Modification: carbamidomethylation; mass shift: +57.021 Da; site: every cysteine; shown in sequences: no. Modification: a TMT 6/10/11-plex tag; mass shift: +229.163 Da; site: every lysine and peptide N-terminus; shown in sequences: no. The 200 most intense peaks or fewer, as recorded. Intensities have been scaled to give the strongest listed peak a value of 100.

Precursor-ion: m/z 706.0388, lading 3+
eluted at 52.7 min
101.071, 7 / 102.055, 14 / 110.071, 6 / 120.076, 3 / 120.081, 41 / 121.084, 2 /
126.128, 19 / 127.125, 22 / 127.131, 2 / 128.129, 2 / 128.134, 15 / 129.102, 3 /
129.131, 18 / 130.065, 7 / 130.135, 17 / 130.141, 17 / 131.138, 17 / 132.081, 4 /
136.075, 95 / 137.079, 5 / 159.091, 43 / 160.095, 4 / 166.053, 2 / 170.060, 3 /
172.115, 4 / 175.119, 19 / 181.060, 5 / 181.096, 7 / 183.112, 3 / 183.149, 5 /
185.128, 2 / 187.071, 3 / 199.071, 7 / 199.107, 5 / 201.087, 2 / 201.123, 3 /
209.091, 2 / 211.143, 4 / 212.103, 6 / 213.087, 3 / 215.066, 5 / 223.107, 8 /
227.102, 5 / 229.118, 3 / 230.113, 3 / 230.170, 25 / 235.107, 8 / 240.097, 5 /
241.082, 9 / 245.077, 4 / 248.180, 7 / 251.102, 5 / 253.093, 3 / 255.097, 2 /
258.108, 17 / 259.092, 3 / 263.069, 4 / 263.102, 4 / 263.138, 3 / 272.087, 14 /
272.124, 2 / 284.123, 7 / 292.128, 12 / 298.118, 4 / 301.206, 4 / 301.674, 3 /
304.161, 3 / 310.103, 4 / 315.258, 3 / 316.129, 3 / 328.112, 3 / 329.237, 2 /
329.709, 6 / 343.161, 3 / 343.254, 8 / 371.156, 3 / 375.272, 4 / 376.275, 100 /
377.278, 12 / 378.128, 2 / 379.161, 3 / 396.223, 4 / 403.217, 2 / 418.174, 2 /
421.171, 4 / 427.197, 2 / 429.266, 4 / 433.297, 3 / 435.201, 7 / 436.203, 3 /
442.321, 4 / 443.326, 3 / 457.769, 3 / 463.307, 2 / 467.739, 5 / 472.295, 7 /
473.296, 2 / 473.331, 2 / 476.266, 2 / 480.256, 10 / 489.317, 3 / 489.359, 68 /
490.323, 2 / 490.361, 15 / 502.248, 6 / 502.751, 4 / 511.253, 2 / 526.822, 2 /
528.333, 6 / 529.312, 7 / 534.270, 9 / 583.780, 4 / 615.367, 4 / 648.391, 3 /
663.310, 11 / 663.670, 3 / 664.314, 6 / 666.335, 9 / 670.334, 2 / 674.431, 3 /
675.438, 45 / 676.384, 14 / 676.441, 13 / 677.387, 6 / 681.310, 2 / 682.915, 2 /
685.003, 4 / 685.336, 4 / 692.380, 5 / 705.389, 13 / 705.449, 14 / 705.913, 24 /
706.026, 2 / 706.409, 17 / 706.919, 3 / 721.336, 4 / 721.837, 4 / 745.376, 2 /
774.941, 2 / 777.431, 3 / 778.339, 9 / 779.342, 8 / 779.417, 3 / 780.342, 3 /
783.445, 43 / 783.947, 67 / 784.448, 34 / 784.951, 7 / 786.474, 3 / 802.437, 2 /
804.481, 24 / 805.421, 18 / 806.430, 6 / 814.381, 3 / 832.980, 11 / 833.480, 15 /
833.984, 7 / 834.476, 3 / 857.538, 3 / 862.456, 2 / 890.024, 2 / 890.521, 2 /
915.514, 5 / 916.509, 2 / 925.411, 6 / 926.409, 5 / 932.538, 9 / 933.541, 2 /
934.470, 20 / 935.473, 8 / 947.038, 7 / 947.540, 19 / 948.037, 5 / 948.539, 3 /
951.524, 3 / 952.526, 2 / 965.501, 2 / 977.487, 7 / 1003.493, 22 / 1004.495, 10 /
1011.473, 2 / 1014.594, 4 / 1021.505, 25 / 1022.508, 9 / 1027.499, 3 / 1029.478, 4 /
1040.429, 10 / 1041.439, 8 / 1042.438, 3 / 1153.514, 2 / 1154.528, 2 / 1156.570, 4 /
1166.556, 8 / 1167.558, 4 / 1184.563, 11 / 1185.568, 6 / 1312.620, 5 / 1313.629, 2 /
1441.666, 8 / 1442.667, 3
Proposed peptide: IEGFEQ[+0.9840]SYQEWLK
Chance of being right: 0.99
Other contenders: nothing close
PTMs: deamidation on Q6
Calculated mass: 2115.0930 Da
Source protein: DNA-directed RNA polymerase subunit alpha (rpoA, A0A6P1ZEJ3)
Protein's organism: Oceanidesulfovibrio marinus
Residues whose order the peaks leave open: none
Matched peaks:
* 101.071 = Q immonium
* 102.055 = E immonium
* 120.081 = F immonium
* 121.084 = F immonium isotope
* 126.128 = reporter ion
* 127.125 = reporter ion
* 127.131 = reporter ion
* 128.129 = reporter ion
* 128.134 = reporter ion
* 129.131 = reporter ion
* 130.135 = reporter ion
* 130.141 = reporter ion
* 131.138 = reporter ion
* 136.075 = Y immonium
* 137.079 = Y immonium isotope
* 159.091 = W immonium
* 160.095 = W immonium isotope
* 187.071 = internal-EG
* 223.107 = internal-SY-CO
* 230.113 = internal-QE-CO
* 230.170 = intact tag
* 240.097 = internal-QE-H2O
* 241.082 = internal-EQ[+0.9840]-H2O
* 251.102 = internal-SY
* 258.108 = internal-QE
* 259.092 = internal-EQ[+0.9840]
* 292.128 = internal-YQ
* 298.118 = internal-EW-H2O
* 315.258 = a_1+
* 316.129 = internal-EW
* 329.709 = y_3-NH3++
* 343.254 = b_1+
* 376.275 = y_1+
* 377.278 = y_1+ isotope
* 379.161 = internal-SYQ
* 421.171 = internal-YQE
* 457.769 = y_5-H2O++
* 472.295 = b_2+
* 473.296 = b_2+ isotope
* 489.359 = y_2+
* 490.361 = y_2+ isotope
* 529.312 = b_3+
* 648.391 = a_4+
* 675.438 = y_3+
* 676.384 = b_4+
* 676.441 = y_3+ isotope
* 677.387 = b_4+ isotope
* 777.431 = a_5+
* 786.474 = y_4-H2O+
* 804.481 = y_4+
* 805.421 = b_5+
* 806.430 = b_5+ isotope
* 915.514 = y_5-NH3+
* 932.538 = y_5+
* 933.541 = y_5+ isotope
* 934.470 = b_6+
* 935.473 = b_6+ isotope
* 1003.493 = b_7-H2O+
* 1004.495 = b_7-H2O+ isotope
* 1021.505 = b_7+
* 1022.508 = b_7+ isotope
* 1156.570 = a_8+
* 1166.556 = b_8-H2O+
* 1167.558 = b_8-H2O+ isotope
* 1184.563 = b_8+
* 1185.568 = b_8+ isotope
* 1312.620 = b_9+
* 1313.629 = b_9+ isotope
* 1441.666 = b_10+
* 1442.667 = b_10+ isotope

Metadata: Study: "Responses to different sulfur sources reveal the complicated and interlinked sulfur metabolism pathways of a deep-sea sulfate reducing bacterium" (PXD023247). The biological material was derived from Oceanidesulfovibrio marinus. Experimental condition: run type: fraction series; strain: CS1; material: cells. The proteins had been digested by trypsin. Fragmentation by HCD; spectra measured on Q Exactive Plus.